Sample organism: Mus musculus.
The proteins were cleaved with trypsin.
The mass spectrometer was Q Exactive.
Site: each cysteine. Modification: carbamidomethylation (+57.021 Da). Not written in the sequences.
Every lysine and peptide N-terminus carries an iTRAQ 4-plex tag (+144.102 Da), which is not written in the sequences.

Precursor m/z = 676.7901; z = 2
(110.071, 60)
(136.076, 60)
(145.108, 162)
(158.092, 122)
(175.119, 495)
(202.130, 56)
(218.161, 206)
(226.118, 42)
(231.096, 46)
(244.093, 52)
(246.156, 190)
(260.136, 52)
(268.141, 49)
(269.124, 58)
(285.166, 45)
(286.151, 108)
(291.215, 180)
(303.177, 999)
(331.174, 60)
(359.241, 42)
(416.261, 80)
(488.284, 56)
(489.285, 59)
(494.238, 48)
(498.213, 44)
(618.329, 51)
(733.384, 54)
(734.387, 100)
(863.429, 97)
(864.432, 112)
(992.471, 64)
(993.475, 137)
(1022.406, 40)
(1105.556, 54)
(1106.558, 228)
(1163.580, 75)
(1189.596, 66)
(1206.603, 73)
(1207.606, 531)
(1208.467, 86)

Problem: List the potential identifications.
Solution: GEYTMEYCR
Posterior probability: 0.99

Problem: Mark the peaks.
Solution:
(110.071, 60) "unknown"
(136.076, 60) "imm Y"
(145.108, 162) "whole tag"
(158.092, 122) "y1-NH3"
(175.119, 495) "y1"
(202.130, 56) "b1"
(218.161, 206) "unknown"
(226.118, 42) "unknown"
(231.096, 46) "unknown"
(244.093, 52) "unknown"
(246.156, 190) "unknown"
(260.136, 52) "unknown"
(268.141, 49) "unknown"
(269.124, 58) "unknown"
(285.166, 45) "unknown"
(286.151, 108) "unknown"
(291.215, 180) "unknown"
(303.177, 999) "a2"
(331.174, 60) "b2"
(359.241, 42) "unknown"
(416.261, 80) "unknown"
(488.284, 56) "unknown"
(489.285, 59) "unknown"
(494.238, 48) "b3"
(498.213, 44) "y3"
(618.329, 51) "unknown"
(733.384, 54) "unknown"
(734.387, 100) "unknown"
(863.429, 97) "unknown"
(864.432, 112) "unknown"
(992.471, 64) "unknown"
(993.475, 137) "unknown"
(1022.406, 40) "y7"
(1105.556, 54) "unknown"
(1106.558, 228) "unknown"
(1163.580, 75) "unknown"
(1189.596, 66) "unknown"
(1206.603, 73) "unknown"
(1207.606, 531) "unknown"
(1208.467, 86) "unknown"

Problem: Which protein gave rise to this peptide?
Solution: Elongation factor G, mitochondrial (Gfm1, Q8K0D5), residues 711 to 719.